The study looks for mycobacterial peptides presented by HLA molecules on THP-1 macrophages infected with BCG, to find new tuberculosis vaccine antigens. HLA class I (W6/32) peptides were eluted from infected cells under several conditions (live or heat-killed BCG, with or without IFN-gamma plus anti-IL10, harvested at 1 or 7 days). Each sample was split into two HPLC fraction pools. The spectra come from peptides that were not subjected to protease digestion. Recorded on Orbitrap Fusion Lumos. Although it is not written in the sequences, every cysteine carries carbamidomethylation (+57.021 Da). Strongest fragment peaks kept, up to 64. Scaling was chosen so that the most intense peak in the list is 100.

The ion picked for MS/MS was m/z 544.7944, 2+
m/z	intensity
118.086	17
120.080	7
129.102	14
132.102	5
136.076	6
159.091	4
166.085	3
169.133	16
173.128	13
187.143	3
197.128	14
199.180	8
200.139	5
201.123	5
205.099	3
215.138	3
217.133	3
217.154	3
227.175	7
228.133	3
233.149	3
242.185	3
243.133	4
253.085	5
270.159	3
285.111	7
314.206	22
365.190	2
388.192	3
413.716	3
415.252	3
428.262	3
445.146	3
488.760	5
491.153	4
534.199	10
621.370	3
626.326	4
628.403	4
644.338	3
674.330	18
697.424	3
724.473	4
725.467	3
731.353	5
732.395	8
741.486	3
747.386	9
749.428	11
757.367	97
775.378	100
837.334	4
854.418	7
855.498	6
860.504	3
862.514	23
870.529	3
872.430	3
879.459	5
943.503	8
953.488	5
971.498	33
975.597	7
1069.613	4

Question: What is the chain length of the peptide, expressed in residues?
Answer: 9 amino acid residues.

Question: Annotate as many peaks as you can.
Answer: 118.086 is y(1) +V; 217.154 is y(2) +V; 314.206 is y(3) +P; 415.252 is y(4) +T; 242.185 is b(2) +KL; 428.262 is b(3) +W; 674.330 is b(5) +DM; 775.378 is b(6) +T; 388.192 is b(6)++; 872.430 is b(7) +P; 971.498 is b(8) +V; 757.367 is b(6)-H2O; 854.418 is b(7)-H2O; 953.488 is b(8)-H2O; 747.386 is a(6); 943.503 is a(8); 169.133 is internal PV-CO; 197.128 is internal PV; 534.199 is internal WDMT; 159.091 is W immonium

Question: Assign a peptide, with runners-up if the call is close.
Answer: KLWDMTPVV
ID confidence: 0.90
Lower-ranked matches: KIWDMTPVV, 0.10
Another precursor seems to contribute: ILLQGRLYL/2 at m/z 544.85, with 132.102 is y(1); 227.175 is b(2); 621.370 is y(5); 749.428 is y(6); 862.514 is y(7); 975.597 is y(8)